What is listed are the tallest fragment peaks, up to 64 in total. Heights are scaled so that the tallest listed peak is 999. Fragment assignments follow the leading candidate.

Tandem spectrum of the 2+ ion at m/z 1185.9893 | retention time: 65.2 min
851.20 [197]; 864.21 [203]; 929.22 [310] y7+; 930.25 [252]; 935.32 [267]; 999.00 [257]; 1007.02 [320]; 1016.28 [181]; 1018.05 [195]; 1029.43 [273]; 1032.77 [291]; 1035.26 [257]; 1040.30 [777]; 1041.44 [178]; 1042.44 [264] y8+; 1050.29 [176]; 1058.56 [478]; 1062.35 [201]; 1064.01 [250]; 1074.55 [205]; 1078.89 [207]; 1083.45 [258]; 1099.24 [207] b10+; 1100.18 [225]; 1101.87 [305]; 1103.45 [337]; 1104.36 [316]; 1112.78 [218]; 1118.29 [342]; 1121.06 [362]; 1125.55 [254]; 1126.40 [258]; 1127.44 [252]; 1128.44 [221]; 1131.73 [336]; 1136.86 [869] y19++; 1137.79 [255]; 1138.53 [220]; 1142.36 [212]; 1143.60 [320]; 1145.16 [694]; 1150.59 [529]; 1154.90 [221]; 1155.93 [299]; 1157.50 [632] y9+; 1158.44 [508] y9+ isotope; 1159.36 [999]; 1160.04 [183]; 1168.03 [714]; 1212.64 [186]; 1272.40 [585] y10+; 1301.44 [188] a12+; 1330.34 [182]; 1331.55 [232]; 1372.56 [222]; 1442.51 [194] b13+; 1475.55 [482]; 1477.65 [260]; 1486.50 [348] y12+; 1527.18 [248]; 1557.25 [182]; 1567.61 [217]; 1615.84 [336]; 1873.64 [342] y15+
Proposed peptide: VPGDEEEEDVDDLDNEFNYK, 90%
Modifications: none | Formula: C100H143N23O44 | Theoretical neutral mass: 2369.9659 Da | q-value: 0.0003

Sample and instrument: The protease used was trypsin. Peptide fragmentation: CID. Fragment m/z values are accurate only to about 0.5.